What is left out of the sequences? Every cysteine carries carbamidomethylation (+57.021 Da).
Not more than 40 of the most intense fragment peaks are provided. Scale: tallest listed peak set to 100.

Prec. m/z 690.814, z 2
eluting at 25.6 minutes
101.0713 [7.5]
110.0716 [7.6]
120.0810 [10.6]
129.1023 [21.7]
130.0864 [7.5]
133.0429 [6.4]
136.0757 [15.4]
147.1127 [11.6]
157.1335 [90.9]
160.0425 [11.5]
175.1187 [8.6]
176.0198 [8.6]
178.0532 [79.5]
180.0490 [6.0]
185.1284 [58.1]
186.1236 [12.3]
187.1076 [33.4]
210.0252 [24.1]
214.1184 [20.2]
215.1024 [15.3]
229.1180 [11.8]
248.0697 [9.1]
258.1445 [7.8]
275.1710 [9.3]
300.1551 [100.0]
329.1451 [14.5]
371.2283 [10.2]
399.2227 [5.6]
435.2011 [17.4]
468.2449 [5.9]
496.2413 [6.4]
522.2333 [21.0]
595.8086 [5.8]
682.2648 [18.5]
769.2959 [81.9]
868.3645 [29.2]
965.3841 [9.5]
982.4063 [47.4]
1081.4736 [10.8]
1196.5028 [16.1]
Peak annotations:
147.1127: y1
275.1710: y2
435.2011: y3
522.2333: y4
682.2648: y5
769.2959: y6
868.3645: y7
982.4063: y8
1081.4736: y9
1196.5028: y10
185.1284: b2
300.1551: b3
399.2227: b4
129.1023: y1-H2O
130.0864: y1-NH3
258.1445: y2-NH3
965.3841: y8-NH3
496.2413: b5-NH3
157.1335: a2
371.2283: a4
186.1236: internal VN-CO
187.1076: internal VS
214.1184: internal VN
215.1024: internal DV
229.1180: internal LD
248.0697: internal SC
329.1451: internal DVN
101.0713: imm(Q)
133.0429: imm(C(cam))
Rank 1: ALDVNVSCSCQK, 99%
Mods: only the fixed ones | Molecular formula: C54H93N17O21S2 | Explained intensity: 79% | Cleavages seen: 10 of 11 | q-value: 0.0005 | Stretches of unproven order: A1-L2

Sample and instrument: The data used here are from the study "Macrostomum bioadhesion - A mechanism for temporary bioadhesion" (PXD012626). Sampled organism(s): Macrostomum lignano. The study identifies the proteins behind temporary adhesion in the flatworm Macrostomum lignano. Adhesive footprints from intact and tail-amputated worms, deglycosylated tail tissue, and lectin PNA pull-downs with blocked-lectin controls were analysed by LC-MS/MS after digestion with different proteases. Conditions of this sample: strain: DV1; material: adhesive footprints. Proteins were digested with trypsin. The instrument in this experiment was Q Exactive; ions were fragmented by HCD.